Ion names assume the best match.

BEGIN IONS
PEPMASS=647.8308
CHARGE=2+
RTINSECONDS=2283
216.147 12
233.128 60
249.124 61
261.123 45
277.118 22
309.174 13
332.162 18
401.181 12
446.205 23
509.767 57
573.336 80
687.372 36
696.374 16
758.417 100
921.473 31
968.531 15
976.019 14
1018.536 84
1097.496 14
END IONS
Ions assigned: [(233.128, "int PY-CO"), (249.124, "a2"), (261.123, "int PY"), (277.118, "b2"), (332.162, "int PYA"), (446.205, "int PYAN"), (509.767, "y8(2+)"), (573.336, "y4"), (687.372, "y5"), (758.417, "y6"), (921.473, "y7"), (1018.536, "y8")]
Top hit: FEPYANPTK[Lactyl]R, probability 85%
Elemental formula: C59H87N15O18 | Calculated mass: 1293.6354 Da | Bonds covered: 5 of 9 | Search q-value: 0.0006 | Protein: Heterogeneous nuclear ribonucleoprotein M (HNRNPM, P52272) | Measured neutral mass: 1293.647 Da

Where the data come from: Sample: Homo sapiens. HepG2 cell lysates were digested in solution with trypsin. Peptides were enriched with pan anti-Kla or pan anti-Kac antibody beads in NETN buffer, eluted with 0.1% TFA, and analysed label-free on a Q Exactive HF. The sample: strain: HepG2; material: cells; health: hepatoblastoma; genotype: SIRT1 knockout; extract: lysine lactylation peptide enrichment (pan anti-Kla). Digestion was done with trypsin. The measurements used Q Exactive HF as the mass spectrometer and HCD for fragmentation.